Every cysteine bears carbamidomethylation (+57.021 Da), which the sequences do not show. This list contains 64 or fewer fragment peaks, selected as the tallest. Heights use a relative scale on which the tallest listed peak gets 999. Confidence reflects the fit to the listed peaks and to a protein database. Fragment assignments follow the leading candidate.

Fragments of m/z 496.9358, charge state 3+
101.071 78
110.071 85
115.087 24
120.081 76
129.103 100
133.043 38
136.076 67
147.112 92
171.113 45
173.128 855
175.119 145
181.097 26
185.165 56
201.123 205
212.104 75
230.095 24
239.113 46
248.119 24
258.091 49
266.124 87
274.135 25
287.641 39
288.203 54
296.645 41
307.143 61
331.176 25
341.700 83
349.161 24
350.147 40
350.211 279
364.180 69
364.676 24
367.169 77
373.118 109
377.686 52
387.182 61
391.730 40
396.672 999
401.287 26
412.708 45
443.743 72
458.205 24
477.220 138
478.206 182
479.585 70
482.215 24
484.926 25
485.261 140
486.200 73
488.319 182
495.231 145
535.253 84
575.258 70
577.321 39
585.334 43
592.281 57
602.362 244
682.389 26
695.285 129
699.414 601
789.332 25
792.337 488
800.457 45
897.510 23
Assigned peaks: 101.071 (a1+), 110.071 (imm. H), 173.128 (int. SL-CO), 175.119 (y1+), 201.123 (int. SL), 212.104 (b2-H2O+), 239.113 (b4-H2O++), 248.119 (b4++), 266.124 (int. HQ), 287.641 (b5-H2O++), 288.203 (y2+), 296.645 (b5++), 341.700 (y6-NH3++), 349.161 (b3-H2O+), 350.147 (b3-NH3+), 350.211 (y6++), 367.169 (b3+), 387.182 (b7-NH3++), 391.730 (y7-H2O++), 401.287 (y3+), 477.220 (b4-H2O+), 478.206 (b4-NH3+), 488.319 (y4+), 495.231 (b4+), 575.258 (b5-NH3+), 585.334 (y5-NH3+), 592.281 (b5+), 602.362 (y5+), 682.389 (y6-NH3+), 699.414 (y6+), 800.457 (y7+), 897.510 (y8+)
Leading candidate: QTHQPPTPNSLIR (75%) / something else (25%)

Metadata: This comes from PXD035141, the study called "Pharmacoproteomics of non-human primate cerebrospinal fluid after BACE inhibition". Species sampled: Macaca mulatta. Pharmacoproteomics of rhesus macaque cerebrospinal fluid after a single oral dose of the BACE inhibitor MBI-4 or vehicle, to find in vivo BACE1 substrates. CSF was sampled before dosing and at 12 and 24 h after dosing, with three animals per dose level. Sample details: material: cerebrospinal fluid. Proteolysis: trypsin. Fragment spectra were generated by HCD and measured on Q Exactive.